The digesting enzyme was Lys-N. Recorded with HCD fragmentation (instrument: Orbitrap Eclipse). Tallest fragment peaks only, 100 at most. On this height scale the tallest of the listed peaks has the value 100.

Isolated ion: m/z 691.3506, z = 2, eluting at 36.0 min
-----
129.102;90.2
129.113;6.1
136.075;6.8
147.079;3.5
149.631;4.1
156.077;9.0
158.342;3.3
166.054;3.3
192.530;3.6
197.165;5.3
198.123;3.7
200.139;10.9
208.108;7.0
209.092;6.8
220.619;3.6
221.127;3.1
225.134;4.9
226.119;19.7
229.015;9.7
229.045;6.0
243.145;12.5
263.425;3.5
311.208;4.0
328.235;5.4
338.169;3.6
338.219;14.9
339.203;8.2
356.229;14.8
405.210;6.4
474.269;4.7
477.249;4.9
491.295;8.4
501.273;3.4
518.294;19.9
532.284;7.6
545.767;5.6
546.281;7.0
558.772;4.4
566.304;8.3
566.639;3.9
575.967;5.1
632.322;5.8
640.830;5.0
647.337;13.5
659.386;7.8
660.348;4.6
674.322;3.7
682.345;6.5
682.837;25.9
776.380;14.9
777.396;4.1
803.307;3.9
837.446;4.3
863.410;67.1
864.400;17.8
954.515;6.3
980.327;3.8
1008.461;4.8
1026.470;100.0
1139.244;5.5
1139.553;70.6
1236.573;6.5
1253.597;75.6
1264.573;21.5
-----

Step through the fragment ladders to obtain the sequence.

Precursor (2+) at m/z 691.3506: neutral mass 1380.687 Da.

y fragments, read from the C-terminus, starting with one water and one proton (19.018):
y? 405.210: +386.192 = a stretch of undetermined residues
y? 518.294: +113.084 = L/I
y? 647.337: +129.043 = E
y? 776.380: +129.043 = E
y? 863.410: +87.030 = S
y? 1026.470: +163.060 = Y
y? 1139.553: +113.083 = L/I
y? 1253.597: +114.044 = N
Subtract the last y ion from the whole peptide (MH+): 128.10 = K

The b ions, taken from the N-terminus, build up from a proton (1.007):
b2 243.145: +242.138 = a gap that fits E + L/I, or K + N (order open)
b3 356.229: +113.084 = L/I
b? 864.400: +508.171 = a stretch of undetermined residues

Combined: KNLYSEEL[386.192 Da]. These steps give only the mass of each gap. Leu and Ile weigh the same, so both are written L.

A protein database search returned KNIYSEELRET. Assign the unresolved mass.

- RET: calculated 386.191, observed 386.192
Total: 1380.689 Da calculated, 1380.687 Da from the precursor.

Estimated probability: 99%
Fragment matches: y3 +RET at 405.21; y4 +L at 518.29; y5 +E at 647.34; y6 +E at 776.38; y7 +S at 863.41; y8 +Y at 1026.47; y9 +I at 1139.55; y10 +N at 1253.60; b2 +KN at 243.15; b3 +I at 356.23; b7 at 864.40; y8-H2O at 1008.46; y10-NH3 at 1236.57; b2-H2O at 225.13; b2-NH3 at 226.12; b3-H2O at 338.22; b3-NH3 at 339.20; a3 at 328.24; precursor-H2O++ at 682.35; precursor-NH3++ at 682.84; immonium R at 129.11; immonium Y at 136.08